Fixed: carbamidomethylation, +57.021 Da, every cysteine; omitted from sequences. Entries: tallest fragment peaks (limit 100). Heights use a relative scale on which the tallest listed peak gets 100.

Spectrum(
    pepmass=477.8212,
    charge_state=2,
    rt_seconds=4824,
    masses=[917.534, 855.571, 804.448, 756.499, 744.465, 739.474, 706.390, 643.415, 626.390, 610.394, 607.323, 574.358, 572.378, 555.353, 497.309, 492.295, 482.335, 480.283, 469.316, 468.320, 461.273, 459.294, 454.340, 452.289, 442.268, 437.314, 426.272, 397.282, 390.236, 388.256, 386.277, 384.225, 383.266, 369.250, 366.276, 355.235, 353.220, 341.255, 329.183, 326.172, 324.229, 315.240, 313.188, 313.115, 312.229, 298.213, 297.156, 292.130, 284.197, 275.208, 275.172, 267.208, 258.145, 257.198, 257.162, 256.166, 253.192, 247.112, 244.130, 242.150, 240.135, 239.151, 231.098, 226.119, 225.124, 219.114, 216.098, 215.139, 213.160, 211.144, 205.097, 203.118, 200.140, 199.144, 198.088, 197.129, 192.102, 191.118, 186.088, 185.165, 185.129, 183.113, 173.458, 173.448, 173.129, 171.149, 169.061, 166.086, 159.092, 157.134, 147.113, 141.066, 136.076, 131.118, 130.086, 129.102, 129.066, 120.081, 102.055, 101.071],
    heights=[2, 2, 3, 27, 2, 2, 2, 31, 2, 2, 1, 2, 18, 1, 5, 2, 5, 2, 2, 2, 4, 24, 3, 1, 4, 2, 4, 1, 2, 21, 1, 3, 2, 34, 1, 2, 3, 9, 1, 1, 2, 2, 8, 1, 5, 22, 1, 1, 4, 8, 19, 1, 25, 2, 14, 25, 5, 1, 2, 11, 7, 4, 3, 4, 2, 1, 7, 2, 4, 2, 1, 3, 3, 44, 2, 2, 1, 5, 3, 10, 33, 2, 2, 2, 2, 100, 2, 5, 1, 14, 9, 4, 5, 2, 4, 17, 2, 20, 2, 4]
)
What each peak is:
147.113  y1
275.172  y2
388.256  y3
459.294  y4
572.378  y5
643.415  y6
756.499  y7
855.571  y8
199.144  b2
312.229  b3
383.266  b4
129.102  y1-H2O
130.086  y1-NH3
257.162  y2-H2O
258.145  y2-NH3
442.268  y4-NH3
555.353  y5-NH3
626.390  y6-NH3
739.474  y7-NH3
171.149  a2
157.134  int(IA-CO)
185.129  int(IA)
185.165  int(VI-CO)
213.160  int(VI)
242.150  int(LQ)
256.166  int(AIA)
284.197  int(VIA)
298.213  int(IAI)
313.188  int(ALQ)
369.250  int(IAIA)
397.282  int(VIAI)
426.272  int(IALQ)
101.071  imm. Q
What it could be: {"VVIAIALQK": "99%"}
Mods: none
Calculated mass: 953.6274 Da
Cleavages seen: 8 of 8
Measured neutral mass: 953.628 Da
Order taken from the database: none

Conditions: Organism: Fusobacterium nucleatum subsp. nucleatum ATCC 23726. Sample conditions: strain: ATCC 23726; material: cells; genome: NZ_CP028109.1. Peptides were produced with trypsin as the protease. Acquisition: HCD on Orbitrap Fusion.